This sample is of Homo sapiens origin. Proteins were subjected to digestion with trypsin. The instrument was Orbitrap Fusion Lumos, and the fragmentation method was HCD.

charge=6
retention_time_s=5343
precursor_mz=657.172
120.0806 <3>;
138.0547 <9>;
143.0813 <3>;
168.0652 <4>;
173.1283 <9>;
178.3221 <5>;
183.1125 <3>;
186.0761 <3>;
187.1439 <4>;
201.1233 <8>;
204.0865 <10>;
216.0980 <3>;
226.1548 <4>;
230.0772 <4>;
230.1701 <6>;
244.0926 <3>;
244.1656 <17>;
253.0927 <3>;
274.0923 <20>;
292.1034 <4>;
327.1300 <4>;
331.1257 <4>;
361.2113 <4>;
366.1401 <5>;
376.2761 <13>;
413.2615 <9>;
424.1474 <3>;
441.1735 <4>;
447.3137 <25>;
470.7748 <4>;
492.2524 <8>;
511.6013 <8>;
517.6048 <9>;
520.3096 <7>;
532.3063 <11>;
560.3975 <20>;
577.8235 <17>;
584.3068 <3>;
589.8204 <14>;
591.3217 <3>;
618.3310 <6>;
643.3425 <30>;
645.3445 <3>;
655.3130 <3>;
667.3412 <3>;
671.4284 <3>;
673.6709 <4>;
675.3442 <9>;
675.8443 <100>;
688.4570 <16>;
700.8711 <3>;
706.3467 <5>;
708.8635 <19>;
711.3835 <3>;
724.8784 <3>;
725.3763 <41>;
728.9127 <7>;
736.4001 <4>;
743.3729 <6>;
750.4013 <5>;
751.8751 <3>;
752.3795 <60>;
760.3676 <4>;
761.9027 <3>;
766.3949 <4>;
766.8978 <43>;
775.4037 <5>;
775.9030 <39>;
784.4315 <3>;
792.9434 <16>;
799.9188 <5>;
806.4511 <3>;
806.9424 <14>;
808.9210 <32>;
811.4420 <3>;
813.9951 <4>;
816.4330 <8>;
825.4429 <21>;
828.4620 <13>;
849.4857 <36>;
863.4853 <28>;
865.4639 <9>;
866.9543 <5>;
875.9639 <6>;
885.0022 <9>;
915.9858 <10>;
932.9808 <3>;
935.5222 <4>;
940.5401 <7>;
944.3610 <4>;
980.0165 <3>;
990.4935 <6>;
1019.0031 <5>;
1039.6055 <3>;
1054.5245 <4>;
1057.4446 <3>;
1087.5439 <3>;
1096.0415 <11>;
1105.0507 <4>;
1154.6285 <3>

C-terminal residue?
That is lysine (K).

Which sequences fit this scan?
[TMT6plex]-MMVDK[TMT6plex]DGDVTVTNDGATILSMMDVDHQIAK[TMT6plex] (0.99)

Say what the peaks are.
376.2761,y1
447.3137,y2
560.3975,y3
688.4570,y4
413.2615,y5++
940.5401,y6
470.7748,y6++
1039.6055,y7
520.3096,y7++
1154.6285,y8
577.8235,y8++
643.3425,y9++
708.8635,y10++
752.3795,y11++
808.9210,y12++
865.4639,y13++
915.9858,y14++
980.0165,y16++
361.2113,b1
492.2524,b2
591.3217,b3
706.3467,b4
532.3063,b5++
589.8204,b6++
618.3310,b7++
675.8443,b8++
725.3763,b9++
775.9030,b10++
825.4429,b11++
875.9639,b12++
932.9808,b13++
990.4935,b14++
1019.0031,b15++
1054.5245,b16++
1105.0507,b17++
671.4284,y4-NH3
743.3729,y11-H2O++
799.9188,y12-H2O++
766.8978,b10-H2O++
816.4330,b11-H2O++
866.9543,b12-H2O++
1096.0415,b17-H2O++
173.1283,int(VT-CO)
183.1125,int(VT-H2O)
201.1233,int(VT)
216.0980,int(TN)
230.0772,int(ND)
244.0926,int(DGA)
253.0927,int(DH)
331.1257,int(TND)
645.3445,int(DK[TMT6plex]DG)
230.1701,intact tag

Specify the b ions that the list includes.
b1, b2, b3, b4, b5, b6, b7, b8, b9, b10, b11, b12, b13, b14, b15, b16 and b17.

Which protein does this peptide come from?
T-complex protein 1 subunit epsilon (CCT5, P48643), residues 60 to 89.

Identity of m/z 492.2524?
m/z 492.2524 corresponds to b2, i.e. the first 2 residues (MM), charge 1+.